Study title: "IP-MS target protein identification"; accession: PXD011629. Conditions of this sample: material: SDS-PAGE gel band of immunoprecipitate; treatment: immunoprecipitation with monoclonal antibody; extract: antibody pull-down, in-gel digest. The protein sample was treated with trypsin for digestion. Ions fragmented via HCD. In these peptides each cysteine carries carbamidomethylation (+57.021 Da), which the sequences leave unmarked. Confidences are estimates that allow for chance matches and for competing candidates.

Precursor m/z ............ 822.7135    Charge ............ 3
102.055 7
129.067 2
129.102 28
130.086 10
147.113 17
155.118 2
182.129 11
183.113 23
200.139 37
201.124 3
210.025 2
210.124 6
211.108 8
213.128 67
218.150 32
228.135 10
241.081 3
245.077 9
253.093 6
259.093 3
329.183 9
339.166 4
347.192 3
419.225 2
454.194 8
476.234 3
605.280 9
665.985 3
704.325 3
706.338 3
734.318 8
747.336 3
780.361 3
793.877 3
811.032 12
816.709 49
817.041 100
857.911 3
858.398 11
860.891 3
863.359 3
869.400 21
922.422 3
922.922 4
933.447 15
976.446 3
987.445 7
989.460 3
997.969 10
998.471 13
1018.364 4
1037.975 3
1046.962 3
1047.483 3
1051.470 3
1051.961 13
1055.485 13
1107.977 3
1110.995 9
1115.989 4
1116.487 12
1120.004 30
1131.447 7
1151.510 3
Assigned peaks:
ion	m/z
immonium E	102.055
y1-H2O+	129.102
y1-NH3+	130.086
y1+	147.113
a2+	200.139
y2-NH3+	201.124
b2-H2O+	210.124
b2-NH3+	211.108
y2+	218.150
b2+	228.135
int EE-H2O	241.081
int ED	245.077
int EE	259.093
a3+	329.183
b3-H2O+	339.166
y3+	347.192
b4-H2O+	454.194
y4+	476.234
y5+	605.280
y6+	734.318
b13-NH3++	793.877
parent-H2O+++	816.709
parent-NH3+++	817.041
b14-H2O++	857.911
b14-NH3++	858.398
y14-NH3++	860.891
y7+	863.359
y14++	869.400
b15-H2O++	922.422
b15-NH3++	922.922
y15++	933.447
y8+	976.446
b16-NH3++	987.445
y16-NH3++	989.460
y16++	997.969
y16++ iso1	998.471
y17-NH3++	1046.962
b17-H2O++	1051.470
b17-NH3++	1051.961
y17++	1055.485
y18-H2O++	1110.995
b18-H2O++	1115.989
b18-NH3++	1116.487
y18++	1120.004
b19-H2O++	1151.510
Peptide candidates:
1) QVEDEKNSFREQLEEEEEAK, 99%
Modified residues: none
Elemental formula: C102H160N28O43
Calculated monoisotopic mass: 2465.1194 Da
Precursor mass error: -0.3 ppm
Share of listed intensity explained: 77%
Cleavages seen: 13 of 19
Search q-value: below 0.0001
Precursor neutral mass: 2465.119 Da